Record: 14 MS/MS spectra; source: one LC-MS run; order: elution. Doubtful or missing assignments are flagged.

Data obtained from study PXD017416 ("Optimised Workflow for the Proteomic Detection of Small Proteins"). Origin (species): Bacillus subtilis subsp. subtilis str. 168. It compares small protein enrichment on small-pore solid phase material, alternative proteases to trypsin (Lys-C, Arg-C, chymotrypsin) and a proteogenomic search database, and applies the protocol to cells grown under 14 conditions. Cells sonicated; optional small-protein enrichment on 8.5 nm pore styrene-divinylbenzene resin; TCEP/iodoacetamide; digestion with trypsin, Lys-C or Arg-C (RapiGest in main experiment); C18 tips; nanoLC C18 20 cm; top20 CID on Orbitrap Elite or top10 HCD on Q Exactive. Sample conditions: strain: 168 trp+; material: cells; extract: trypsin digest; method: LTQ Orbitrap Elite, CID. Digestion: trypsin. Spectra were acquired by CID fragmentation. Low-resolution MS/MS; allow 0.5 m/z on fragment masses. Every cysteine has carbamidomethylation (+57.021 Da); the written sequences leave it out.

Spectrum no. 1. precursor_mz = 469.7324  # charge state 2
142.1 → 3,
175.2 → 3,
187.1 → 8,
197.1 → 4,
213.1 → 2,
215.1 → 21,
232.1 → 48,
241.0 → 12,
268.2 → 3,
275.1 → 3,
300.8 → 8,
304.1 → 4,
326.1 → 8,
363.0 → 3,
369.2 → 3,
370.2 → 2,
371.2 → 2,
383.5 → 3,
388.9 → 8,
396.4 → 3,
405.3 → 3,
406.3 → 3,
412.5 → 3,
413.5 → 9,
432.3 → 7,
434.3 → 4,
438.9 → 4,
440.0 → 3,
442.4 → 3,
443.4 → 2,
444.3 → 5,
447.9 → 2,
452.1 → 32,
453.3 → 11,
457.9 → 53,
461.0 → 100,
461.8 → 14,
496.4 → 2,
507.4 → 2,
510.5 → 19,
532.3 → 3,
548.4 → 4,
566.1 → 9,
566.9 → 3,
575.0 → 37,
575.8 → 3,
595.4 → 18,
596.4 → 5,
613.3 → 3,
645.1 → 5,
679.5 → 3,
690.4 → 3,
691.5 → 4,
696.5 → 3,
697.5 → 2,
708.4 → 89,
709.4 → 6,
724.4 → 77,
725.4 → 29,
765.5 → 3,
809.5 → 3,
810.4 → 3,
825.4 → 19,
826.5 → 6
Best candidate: ITEYQER
Chance of being right: 95%
Molecular formula: C40H63N11O15 | Theoretical neutral mass: 937.4505 Da | Backbone bonds with an ion: 6 of 6
Fragment ions: y1 175.2, a2 187.1, b2-H2O 197.1, b2 215.1, y2 304.1, b3-H2O 326.1, y6^2+ 413.5, y3 432.3, precursor-H2O^2+ 461.0, b4 507.4, y4 595.4, y4 M+1 596.4, y5 724.4, y5 M+1 725.4, y6 825.4, y6 M+1 826.5

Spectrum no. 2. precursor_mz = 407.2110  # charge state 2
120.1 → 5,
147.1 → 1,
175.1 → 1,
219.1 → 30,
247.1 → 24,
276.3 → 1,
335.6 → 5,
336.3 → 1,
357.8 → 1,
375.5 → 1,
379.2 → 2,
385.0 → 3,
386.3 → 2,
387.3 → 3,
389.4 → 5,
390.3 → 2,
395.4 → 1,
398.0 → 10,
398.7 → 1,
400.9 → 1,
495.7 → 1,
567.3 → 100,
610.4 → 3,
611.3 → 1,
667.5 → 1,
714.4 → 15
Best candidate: no confident match

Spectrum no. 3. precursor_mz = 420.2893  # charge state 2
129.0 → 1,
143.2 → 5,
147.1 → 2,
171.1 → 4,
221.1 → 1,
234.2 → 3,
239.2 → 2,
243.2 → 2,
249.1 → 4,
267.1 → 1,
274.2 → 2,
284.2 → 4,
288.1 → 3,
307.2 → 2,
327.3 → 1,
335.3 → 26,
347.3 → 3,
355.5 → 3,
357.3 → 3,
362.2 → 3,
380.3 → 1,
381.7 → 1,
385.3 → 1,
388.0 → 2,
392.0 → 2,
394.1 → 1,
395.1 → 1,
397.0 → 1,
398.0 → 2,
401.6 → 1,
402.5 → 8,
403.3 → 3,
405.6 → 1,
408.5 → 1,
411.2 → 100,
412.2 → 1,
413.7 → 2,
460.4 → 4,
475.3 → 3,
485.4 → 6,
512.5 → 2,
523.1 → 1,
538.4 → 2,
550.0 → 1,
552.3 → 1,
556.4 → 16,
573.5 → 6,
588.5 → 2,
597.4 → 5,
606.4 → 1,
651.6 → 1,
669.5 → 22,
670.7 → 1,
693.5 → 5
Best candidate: GILAKPLK
Chance of being right: 90%
Molecular formula: C40H74N10O9 | Theoretical neutral mass: 838.5640 Da | Backbone bonds with an ion: 6 of 7
Fragment ions: a2 143.2, b2 171.1, b3 284.2, y6^2+ 335.3, y3 357.3, y7^2+ 392.0, precursor-H2O^2+ 411.2, y4 485.4, y5 556.4, y6 669.5, y6 M+1 670.7, b7 693.5

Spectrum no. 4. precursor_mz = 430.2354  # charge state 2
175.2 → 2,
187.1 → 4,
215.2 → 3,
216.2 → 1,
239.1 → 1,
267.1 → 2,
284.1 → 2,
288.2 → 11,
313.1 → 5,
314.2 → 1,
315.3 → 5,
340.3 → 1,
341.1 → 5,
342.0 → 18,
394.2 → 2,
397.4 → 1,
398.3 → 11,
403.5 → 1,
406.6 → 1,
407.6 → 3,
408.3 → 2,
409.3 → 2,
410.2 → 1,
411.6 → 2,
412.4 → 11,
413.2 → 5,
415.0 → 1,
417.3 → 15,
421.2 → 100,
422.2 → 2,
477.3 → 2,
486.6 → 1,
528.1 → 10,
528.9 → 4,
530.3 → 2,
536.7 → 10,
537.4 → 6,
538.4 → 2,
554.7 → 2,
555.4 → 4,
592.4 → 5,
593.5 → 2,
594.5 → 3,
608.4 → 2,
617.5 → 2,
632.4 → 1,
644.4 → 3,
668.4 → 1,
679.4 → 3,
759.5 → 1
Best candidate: QSNLELR
Chance of being right: 80%
Fragment ions: y2 288.2, b3-NH3 313.1, y3 417.3, precursor-H2O^2+ 421.2, y4 530.3, b5-NH3 555.4, y5 644.4

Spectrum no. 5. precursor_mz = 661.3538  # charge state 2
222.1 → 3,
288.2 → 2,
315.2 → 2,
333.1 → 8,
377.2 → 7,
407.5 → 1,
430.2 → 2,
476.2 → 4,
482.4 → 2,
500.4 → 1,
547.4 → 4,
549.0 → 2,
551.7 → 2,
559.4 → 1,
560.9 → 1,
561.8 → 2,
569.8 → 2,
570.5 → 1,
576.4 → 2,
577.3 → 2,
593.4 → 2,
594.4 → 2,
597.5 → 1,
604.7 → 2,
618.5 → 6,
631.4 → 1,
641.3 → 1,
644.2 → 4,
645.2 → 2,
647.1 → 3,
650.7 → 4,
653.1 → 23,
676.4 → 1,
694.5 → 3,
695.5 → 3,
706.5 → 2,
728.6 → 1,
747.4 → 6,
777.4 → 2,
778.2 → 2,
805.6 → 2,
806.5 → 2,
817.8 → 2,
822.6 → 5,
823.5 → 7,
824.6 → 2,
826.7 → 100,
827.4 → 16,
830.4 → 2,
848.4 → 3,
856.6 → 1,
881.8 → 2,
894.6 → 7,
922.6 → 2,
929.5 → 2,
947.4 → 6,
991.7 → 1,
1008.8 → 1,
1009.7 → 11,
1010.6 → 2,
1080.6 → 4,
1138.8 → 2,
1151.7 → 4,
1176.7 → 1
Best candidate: LAESVQTGEIFK
Chance of being right: 80%
Fragment ions: y5 593.4, y6 694.5, y7 822.6

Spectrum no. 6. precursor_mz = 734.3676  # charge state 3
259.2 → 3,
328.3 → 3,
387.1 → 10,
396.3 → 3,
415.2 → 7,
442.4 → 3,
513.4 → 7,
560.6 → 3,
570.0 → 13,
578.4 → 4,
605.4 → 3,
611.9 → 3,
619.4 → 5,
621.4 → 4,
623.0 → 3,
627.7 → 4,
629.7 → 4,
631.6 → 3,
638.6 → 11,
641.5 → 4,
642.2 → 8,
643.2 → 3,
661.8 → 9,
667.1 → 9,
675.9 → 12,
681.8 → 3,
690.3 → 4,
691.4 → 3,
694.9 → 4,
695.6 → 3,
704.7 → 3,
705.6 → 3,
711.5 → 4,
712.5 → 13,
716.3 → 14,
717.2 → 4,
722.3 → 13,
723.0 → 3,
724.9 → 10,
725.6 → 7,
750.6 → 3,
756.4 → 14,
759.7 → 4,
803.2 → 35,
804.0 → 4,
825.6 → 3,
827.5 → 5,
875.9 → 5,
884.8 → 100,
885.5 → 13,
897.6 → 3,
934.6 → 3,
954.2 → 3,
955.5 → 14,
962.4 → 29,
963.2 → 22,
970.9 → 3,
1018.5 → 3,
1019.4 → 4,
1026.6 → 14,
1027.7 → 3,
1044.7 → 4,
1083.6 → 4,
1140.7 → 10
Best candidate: none found

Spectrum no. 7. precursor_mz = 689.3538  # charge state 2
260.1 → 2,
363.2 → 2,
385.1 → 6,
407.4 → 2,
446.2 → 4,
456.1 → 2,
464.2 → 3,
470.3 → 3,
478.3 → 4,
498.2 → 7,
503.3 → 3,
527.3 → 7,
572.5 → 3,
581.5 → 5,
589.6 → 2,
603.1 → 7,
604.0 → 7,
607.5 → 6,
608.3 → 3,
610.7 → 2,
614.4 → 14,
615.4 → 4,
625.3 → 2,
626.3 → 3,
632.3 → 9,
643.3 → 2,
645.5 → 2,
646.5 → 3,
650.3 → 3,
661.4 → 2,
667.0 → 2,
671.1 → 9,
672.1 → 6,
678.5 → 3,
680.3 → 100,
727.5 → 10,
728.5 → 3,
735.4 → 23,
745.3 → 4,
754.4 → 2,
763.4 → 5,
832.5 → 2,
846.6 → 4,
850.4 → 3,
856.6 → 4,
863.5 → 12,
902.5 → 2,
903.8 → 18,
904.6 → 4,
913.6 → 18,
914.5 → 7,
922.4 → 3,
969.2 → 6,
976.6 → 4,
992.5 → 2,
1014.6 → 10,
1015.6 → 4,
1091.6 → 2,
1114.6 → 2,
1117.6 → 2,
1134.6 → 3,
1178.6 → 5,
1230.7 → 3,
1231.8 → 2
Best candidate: QASDLQGAEAFLK
Chance of being right: 99%
Molecular formula: C60H96N16O21 | Theoretical neutral mass: 1376.6936 Da | Backbone bonds with an ion: 9 of 12
Fragment ions: y2 260.1, b4-NH3 385.1, y3 407.4, y4 478.3, b5-NH3 498.2, y5 607.5, y5 M+1 608.3, b6-H2O 625.3, b6-NH3 626.3, b6 643.3, y6-NH3 661.4, y6 678.5, precursor-H2O^2+ 680.3, y7 735.4, b8-NH3 754.4, y8 863.5, y9 976.6, y11 1178.6

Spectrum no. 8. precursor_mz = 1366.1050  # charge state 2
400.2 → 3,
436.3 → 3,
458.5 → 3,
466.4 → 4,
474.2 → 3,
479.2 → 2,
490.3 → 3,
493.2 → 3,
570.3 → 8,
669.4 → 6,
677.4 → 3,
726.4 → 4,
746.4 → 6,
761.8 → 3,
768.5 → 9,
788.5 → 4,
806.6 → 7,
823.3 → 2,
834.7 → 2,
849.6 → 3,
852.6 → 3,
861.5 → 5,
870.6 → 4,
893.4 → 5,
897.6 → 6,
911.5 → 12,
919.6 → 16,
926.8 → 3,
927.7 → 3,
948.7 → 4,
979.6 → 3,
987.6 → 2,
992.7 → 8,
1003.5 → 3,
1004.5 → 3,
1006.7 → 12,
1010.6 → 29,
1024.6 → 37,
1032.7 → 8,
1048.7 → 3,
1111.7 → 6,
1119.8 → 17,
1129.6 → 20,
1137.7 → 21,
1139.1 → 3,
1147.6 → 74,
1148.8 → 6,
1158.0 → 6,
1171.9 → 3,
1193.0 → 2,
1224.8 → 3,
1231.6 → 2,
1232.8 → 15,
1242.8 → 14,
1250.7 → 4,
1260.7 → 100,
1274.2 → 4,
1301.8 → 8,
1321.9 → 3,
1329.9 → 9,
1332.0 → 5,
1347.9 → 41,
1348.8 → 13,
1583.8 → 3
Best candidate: unidentified

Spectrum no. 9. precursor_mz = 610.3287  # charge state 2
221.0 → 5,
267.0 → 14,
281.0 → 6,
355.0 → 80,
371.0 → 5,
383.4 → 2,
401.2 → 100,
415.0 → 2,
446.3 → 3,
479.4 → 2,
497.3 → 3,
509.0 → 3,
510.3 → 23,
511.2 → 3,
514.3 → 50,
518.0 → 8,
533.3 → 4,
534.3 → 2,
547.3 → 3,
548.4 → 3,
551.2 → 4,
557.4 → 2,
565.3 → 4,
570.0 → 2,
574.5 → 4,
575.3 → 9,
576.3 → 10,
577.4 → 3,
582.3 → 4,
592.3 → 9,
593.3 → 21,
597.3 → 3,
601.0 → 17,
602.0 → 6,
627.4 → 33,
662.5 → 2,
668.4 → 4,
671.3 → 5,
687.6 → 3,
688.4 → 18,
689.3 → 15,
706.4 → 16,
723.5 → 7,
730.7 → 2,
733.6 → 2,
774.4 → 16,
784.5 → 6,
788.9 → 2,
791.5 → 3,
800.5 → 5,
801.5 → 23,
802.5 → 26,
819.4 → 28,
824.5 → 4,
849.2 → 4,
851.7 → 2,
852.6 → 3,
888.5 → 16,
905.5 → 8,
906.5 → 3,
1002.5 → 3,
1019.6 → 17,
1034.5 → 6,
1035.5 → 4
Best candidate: ALSELLPGYEK
Chance of being right: 30%
Fragment ions: b4 401.2, b5 514.3, y5-NH3 576.3, y5-NH3 M+1 577.4, y5 593.3, b6 627.4, y6-H2O 688.4, y6 706.4, y7-H2O 801.5, y7-NH3 802.5, y7 819.4

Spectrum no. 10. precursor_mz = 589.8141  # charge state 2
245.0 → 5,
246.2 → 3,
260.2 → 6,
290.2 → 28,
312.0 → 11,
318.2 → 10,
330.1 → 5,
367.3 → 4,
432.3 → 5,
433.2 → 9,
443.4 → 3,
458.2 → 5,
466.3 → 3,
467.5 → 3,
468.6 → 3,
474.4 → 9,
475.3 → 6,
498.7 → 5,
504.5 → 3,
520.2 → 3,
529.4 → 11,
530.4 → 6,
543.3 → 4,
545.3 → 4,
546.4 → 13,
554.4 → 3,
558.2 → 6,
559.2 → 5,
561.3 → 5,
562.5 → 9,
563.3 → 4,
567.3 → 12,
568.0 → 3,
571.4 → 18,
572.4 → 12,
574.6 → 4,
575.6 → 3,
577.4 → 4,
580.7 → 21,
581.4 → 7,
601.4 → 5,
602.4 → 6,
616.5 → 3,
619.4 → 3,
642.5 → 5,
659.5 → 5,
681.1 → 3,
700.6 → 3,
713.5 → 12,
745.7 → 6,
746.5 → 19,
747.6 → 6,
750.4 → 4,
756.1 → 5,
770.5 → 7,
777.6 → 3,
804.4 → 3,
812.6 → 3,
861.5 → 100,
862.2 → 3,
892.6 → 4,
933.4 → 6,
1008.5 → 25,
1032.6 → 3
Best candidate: MRSGTITGEVK
Chance of being right: 45%
Fragment ions: a2 260.2, precursor-H2O^2+ 580.7, b9 933.4, b10 1032.6

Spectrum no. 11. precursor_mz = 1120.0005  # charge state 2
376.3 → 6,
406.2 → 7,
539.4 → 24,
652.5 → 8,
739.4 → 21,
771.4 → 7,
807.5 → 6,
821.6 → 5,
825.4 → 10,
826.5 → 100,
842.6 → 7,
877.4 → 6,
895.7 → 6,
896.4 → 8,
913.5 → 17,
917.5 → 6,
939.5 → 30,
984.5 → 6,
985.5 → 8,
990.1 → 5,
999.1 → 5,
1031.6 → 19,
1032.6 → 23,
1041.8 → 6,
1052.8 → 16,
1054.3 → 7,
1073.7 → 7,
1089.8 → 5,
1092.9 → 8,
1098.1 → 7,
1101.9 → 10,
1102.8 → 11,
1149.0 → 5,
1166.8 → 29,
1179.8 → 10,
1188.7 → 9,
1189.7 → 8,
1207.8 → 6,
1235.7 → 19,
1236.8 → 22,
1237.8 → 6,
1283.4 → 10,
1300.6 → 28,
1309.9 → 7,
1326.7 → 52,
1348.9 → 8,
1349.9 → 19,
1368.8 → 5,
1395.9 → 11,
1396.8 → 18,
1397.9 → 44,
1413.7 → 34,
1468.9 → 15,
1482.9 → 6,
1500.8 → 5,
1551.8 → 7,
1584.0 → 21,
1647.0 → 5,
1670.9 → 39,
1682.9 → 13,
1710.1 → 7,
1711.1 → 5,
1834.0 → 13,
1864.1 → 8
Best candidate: none found

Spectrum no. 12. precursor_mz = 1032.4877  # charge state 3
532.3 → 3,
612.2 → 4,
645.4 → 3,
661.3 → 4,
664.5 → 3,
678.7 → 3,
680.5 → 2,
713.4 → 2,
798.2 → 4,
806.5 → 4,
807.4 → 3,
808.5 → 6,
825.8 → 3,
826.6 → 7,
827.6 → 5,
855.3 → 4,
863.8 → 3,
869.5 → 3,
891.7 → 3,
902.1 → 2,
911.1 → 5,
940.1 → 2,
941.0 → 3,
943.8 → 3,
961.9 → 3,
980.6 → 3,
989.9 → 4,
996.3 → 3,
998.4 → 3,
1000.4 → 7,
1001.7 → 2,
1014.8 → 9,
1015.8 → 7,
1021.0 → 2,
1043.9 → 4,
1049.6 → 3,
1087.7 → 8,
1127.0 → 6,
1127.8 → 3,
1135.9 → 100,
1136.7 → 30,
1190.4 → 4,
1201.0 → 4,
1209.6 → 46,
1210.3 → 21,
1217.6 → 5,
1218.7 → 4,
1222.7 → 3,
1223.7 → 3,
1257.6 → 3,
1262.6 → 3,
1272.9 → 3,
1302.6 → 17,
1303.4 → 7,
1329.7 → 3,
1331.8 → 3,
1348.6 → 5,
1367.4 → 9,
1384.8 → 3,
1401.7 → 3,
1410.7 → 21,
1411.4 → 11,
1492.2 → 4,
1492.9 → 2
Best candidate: IYSEWFPSSNYEQIEGPEILWNEHK
Chance of being right: 75%
Fragment ions: y5 713.4, b17^2+ 1014.8, y19^2+ or b19^2+ 1135.9, y20^2+ 1209.6, y10 1222.7, y21^2+ 1302.6

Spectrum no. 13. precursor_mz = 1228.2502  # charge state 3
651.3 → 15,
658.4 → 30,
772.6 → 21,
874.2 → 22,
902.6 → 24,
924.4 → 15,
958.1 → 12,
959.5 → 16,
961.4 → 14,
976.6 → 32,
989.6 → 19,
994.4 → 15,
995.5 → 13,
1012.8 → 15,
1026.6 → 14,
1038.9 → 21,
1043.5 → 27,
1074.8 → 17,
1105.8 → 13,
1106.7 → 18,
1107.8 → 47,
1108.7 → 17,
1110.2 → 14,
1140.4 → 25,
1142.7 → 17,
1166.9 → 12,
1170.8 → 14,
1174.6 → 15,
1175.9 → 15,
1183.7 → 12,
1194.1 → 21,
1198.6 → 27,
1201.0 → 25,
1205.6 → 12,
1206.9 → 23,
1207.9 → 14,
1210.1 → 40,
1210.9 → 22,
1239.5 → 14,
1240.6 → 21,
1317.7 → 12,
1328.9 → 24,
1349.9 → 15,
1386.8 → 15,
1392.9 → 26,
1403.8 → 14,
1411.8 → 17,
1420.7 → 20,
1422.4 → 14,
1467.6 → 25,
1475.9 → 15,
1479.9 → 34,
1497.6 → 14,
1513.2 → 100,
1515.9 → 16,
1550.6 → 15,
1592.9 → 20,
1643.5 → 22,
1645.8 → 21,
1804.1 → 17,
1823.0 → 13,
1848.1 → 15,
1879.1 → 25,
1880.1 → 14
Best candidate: ALQNACPDGVDVYFDNVGGPISDAVMNLLNEFAR with an M+1 precursor
Chance of being right: 90%
Molecular formula: C160H245N43O53S2 | Theoretical neutral mass: 3680.7239 Da | Backbone bonds with an ion: 12 of 33
Fragment ions: b6 658.4, y16^2+ 874.2, y17^2+ 902.6, y8 976.6, b10 1026.6, y9 1107.8, y9 M+1 1108.7, y21^2+ 1140.4, y10 1206.9, y10 M+1 1207.9, b12 1240.6, y24^2+ 1328.9, b13-NH3 1386.8, y12 1392.9, b13 1403.8, b28^2+ 1467.6, y13 1479.9, y28^2+ 1513.2, y14 or y29^2+ 1592.9, y17 1804.1, b17 1879.1, b17 M+1 1880.1

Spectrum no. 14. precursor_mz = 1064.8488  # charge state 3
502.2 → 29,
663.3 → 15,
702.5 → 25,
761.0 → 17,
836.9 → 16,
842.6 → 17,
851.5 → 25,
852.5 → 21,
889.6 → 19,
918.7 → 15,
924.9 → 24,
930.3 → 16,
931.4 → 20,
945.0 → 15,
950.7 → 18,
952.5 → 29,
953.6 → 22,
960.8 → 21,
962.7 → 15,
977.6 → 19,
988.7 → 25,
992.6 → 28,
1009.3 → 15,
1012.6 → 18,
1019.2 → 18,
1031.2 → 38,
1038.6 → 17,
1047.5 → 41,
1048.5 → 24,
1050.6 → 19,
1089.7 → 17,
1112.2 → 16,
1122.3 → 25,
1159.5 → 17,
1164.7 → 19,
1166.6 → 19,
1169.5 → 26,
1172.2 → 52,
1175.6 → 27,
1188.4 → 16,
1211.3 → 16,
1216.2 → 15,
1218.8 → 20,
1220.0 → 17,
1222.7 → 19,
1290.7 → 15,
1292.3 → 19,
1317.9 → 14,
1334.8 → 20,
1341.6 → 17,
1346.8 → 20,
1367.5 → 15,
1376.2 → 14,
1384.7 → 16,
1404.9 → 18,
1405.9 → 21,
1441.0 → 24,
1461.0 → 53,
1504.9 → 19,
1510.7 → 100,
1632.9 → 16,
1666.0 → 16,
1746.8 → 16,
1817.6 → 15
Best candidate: YLLANGLGSDTDIAVQDDIEEEESLDIVR
Chance of being right: 70%
Fragment ions: y4 502.2, y6 702.5, b9 889.6, b18^2+ 931.4, y8 960.8, y9 1089.7, y10 1218.8, b14 1404.9, b17 1746.8